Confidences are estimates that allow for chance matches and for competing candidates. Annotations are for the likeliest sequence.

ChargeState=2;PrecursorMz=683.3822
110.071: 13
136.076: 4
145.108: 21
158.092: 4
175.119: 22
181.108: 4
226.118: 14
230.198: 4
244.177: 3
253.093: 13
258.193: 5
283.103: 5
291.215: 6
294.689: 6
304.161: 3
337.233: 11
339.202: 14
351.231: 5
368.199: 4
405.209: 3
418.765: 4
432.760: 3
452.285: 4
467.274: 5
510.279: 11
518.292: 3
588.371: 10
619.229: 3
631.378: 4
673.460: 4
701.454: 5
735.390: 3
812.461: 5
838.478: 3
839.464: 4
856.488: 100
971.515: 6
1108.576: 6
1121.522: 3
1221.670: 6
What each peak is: immonium H 110.07; intact tag 145.11; y1-NH3+ 158.09; y1+ 175.12; internal PQ 226.12; a1+ 230.20; internal HD 253.09; b1+ 258.19; y2+ 304.16; internal PQL 339.20; b5++ 368.20; y3+ 405.21; internal PQLL 452.29; b3+ 510.28; y4+ 518.29; y5+ 631.38; b5+ 735.39; y7-H2O+ 838.48; y7-NH3+ 839.46; y7+ 856.49; y8+ 971.52; y9+ 1108.58
Putative peptide: [+144.1021]-IHDPQLLTER
Probability correct: 0.99
Monoisotopic mass: 1364.7534 Da | Precursor error: -2.6 ppm | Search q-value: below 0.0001 | Protein: Aspartate--tRNA ligase, cytoplasmic (Dars1, Q922B2)

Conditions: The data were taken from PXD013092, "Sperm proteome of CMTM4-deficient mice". This sample is of Mus musculus origin. Recorded for this sample: material: sperm; itraq mix: Cmtm4 knockout and wild type. Digestion was done with trypsin. Note that the instrument was Q Exactive.